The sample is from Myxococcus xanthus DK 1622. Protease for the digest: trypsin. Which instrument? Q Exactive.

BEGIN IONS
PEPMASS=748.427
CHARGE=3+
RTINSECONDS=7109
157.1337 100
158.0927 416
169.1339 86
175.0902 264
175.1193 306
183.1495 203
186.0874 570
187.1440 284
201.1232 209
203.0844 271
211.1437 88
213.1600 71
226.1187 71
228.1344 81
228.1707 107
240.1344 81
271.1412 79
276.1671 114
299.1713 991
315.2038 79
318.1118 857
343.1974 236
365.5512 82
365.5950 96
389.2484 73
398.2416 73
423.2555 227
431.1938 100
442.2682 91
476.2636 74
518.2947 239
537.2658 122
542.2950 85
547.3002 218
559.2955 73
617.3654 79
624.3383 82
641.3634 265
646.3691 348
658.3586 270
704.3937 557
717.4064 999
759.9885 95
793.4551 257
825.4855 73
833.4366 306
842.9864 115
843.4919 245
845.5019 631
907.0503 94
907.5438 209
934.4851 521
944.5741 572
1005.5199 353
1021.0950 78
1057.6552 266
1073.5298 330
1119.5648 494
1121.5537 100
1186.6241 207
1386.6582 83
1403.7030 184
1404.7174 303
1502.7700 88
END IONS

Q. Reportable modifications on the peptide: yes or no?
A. Negative.

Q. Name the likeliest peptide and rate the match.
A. AMDLKVSVNDLIVKAVAMAVR - 0.99

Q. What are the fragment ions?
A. 175.1193 y1 | 476.2636 y4 | 547.3002 y5 | 646.3691 y6 | 717.4064 y7 | 845.5019 y8 | 423.2555 y8^2 | 944.5741 y9 | 1057.6552 y10 | 793.4551 y15^2 | 842.9864 y16^2 | 907.0503 y17^2 | 1021.0950 y19^2 | 203.0844 b2 | 318.1118 b3 | 431.1938 b4 | 559.2955 b5 | 658.3586 b6 | 1073.5298 b10 | 537.2658 b10^2 | 1186.6241 b11 | 158.0927 y1-17 | 271.1412 b5-18^2 | 175.0902 a2 | 213.1600 IV internal | 228.1707 KV internal | 315.2038 KVS internal
Apparently also in the isolation window: NAIVSGVVVGNINATESVELTR (3+), giving 186.0874 b2 | 276.1671 y2 | 299.1713 b3 | 389.2484 y3 | 398.2416 b4 | 518.2947 y4 | 542.2950 b6 | 617.3654 y5 | 641.3634 b7 | 704.3937 y6 | 833.4366 y7 | 934.4851 y8 | 1005.5199 y9 | 1119.5648 y10 | 1403.7030 y13 | 1502.7700 y14